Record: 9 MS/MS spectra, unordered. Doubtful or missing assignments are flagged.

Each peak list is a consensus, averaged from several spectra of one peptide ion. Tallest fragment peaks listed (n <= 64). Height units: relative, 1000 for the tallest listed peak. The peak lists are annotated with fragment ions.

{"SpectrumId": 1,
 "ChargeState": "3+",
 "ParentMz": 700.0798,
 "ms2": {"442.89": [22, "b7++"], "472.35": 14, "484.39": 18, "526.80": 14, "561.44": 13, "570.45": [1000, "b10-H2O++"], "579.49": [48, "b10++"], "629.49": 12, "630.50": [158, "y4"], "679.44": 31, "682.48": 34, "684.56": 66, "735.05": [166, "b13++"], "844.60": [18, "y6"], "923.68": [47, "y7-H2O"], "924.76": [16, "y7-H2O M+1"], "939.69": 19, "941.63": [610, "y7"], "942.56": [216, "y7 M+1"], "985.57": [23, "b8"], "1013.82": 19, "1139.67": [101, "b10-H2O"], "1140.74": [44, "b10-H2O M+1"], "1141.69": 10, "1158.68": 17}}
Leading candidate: (itraq4)-IVEVVAETTAPLTPIEK(itraq4)
Match confidence: 90%

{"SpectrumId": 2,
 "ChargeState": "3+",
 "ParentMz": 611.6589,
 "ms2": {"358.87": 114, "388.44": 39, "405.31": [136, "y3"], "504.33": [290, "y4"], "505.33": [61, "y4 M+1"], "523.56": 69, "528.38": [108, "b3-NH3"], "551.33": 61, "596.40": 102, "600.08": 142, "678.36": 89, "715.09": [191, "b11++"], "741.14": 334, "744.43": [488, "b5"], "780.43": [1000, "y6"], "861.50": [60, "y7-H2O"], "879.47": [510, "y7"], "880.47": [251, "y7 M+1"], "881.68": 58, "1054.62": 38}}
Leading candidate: (itraq4)-REDAQPLVFEVTER
Match confidence: 90%

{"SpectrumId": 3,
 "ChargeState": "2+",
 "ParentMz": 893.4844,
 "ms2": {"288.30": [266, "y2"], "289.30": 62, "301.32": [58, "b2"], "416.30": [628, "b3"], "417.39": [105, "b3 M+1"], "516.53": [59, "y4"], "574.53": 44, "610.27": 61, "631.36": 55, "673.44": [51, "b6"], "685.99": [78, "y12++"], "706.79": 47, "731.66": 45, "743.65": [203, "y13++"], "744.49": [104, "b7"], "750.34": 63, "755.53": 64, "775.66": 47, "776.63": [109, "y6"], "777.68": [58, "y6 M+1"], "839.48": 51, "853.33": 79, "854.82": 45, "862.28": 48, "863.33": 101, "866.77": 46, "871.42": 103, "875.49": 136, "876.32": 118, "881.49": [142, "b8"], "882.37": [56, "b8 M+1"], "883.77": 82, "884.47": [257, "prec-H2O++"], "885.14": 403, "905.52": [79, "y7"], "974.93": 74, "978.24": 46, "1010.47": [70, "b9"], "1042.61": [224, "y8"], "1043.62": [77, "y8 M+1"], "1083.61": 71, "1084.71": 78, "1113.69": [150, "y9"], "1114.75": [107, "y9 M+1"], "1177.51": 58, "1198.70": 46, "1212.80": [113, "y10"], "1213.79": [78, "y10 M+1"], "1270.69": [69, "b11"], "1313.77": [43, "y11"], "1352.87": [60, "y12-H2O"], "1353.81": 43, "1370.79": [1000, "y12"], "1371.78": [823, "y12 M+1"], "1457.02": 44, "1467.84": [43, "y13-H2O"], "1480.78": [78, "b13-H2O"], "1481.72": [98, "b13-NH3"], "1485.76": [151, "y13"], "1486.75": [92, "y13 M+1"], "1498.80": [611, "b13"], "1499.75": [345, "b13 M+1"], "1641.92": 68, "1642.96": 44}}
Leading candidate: (itraq4)-GVN(deam)GTVAHEFIIDLR
Match confidence: 99%

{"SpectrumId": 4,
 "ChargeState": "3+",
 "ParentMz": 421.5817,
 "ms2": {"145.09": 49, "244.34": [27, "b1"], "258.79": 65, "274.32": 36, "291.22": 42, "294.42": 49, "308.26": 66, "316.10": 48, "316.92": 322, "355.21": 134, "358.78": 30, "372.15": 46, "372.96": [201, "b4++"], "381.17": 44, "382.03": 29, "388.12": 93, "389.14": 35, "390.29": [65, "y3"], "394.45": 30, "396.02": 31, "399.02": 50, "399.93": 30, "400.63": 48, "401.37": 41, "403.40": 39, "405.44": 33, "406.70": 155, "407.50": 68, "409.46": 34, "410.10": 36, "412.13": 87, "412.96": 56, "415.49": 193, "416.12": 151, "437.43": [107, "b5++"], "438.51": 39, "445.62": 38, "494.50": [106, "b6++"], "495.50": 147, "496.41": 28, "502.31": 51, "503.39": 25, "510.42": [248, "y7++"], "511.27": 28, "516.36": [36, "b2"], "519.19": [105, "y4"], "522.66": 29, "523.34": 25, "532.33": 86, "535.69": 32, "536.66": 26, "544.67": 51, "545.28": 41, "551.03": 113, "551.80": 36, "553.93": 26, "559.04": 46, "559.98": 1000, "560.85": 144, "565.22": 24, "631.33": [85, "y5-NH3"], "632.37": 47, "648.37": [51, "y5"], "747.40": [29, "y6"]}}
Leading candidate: (itraq4)-VK(itraq4)VEENTR
Match confidence: 99%

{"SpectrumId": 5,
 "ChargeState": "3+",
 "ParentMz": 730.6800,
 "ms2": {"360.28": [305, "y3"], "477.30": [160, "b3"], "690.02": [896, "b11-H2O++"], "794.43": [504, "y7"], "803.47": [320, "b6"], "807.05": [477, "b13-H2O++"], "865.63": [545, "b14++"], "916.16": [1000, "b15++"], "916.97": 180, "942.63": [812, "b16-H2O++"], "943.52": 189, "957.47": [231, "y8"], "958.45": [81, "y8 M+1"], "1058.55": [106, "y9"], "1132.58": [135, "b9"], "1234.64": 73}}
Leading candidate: (itraq4)-AFNPTQAEETYSM(ox)VTANR
Match confidence: 90%

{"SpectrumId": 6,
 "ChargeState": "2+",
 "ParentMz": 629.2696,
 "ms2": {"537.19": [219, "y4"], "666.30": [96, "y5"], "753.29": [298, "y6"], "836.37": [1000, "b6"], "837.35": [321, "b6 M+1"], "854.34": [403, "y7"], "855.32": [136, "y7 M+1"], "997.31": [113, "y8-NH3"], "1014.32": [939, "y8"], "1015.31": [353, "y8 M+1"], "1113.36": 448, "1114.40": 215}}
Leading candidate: (itraq4)-VC(cam)TSEDSC(cam)R
Match confidence: 99%

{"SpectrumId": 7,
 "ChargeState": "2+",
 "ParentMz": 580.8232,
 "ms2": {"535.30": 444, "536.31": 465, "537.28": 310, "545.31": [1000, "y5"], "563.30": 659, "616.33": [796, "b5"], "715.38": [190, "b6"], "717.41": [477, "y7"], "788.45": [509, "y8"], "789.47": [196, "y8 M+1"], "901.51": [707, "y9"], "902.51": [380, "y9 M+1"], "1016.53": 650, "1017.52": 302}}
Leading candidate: (itraq4)-N(deam)LAGDVIGTR
Match confidence: 99%

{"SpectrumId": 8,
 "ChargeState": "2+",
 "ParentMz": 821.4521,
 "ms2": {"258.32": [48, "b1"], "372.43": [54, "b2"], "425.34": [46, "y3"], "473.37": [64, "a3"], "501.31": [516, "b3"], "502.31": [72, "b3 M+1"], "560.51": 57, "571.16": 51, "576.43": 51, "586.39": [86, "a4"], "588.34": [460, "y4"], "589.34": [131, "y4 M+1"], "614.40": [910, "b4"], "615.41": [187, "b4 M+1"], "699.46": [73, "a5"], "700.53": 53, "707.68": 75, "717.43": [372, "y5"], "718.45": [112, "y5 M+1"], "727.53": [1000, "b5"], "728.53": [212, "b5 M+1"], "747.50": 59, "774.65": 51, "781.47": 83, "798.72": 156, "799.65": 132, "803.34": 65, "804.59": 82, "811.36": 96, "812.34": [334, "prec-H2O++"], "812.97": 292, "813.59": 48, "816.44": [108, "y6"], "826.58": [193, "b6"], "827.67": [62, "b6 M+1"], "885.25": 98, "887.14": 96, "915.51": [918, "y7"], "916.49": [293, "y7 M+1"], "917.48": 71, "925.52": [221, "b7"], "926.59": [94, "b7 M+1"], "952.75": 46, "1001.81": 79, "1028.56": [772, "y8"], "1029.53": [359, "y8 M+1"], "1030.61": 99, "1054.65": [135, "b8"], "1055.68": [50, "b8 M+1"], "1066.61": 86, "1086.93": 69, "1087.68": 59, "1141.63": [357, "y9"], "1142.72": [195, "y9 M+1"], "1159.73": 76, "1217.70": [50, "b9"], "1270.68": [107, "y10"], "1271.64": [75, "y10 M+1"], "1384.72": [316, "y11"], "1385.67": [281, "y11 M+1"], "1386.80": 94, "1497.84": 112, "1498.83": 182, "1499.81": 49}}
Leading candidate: (itraq4)-INELLVVEYYSR
Match confidence: 99%

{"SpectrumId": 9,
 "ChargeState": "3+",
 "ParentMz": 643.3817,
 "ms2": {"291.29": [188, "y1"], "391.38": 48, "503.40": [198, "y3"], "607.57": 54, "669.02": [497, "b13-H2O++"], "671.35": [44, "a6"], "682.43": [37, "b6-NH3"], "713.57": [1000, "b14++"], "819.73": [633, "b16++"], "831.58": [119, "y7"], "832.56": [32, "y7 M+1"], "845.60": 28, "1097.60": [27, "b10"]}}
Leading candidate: (itraq4)-EAVASPPTTVVSAALVK(itraq4)
Match confidence: 60%

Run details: The sample was taken from Arabidopsis thaliana. Fragmentation | CID. MS2 resolution: low (0.5 m/z tolerance).